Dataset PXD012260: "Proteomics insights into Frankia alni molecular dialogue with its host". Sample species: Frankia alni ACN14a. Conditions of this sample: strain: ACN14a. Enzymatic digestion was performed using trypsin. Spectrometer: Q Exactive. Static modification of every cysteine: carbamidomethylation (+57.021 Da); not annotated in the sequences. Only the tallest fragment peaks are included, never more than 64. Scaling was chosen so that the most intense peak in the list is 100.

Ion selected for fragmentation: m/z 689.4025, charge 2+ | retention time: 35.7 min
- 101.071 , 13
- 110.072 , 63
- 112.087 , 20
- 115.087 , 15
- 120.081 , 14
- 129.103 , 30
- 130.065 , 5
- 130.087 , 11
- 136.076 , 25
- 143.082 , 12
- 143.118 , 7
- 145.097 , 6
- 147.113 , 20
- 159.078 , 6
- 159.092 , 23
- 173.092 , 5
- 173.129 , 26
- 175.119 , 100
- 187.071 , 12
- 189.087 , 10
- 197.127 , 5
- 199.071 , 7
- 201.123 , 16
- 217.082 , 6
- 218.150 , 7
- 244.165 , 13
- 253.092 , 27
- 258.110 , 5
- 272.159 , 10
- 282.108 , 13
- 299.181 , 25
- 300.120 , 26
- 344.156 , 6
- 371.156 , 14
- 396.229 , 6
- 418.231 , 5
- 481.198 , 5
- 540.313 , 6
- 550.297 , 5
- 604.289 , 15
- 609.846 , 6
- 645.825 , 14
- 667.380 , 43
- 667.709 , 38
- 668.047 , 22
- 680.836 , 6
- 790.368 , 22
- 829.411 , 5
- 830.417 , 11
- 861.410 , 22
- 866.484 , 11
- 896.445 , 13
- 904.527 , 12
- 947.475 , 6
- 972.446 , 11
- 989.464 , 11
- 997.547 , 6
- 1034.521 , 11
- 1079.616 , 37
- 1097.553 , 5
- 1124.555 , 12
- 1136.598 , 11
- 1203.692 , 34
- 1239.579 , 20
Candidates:
1. AARPGGLAPILADR [0.90]
PTMs: none | Molecular formula: C60H104N20O17 | Precursor error: +1.2 ppm | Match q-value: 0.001 | Taxon: Frankia alni | Residues whose order the peaks leave open: G5-I10, L11-D13
Annotation:
mz,ion
112.087,R-NH3 immonium
115.087,a2
143.082,b2
175.119,y1
299.181,b3
344.156,y3-NH3
396.229,b4
540.313,y11^2
609.846,y12-NH3^2
667.380,y6-NH3
904.527,b10
1079.616,y11
1203.692,b13
Further peaks fit a co-eluting peptide: DTTAQAWADAEAK (2+, m/z 689.32): y1 147.113, b2 217.082, y2 218.150, y4 418.231, y6 604.289, y7 790.368, y8 861.410, y9 989.464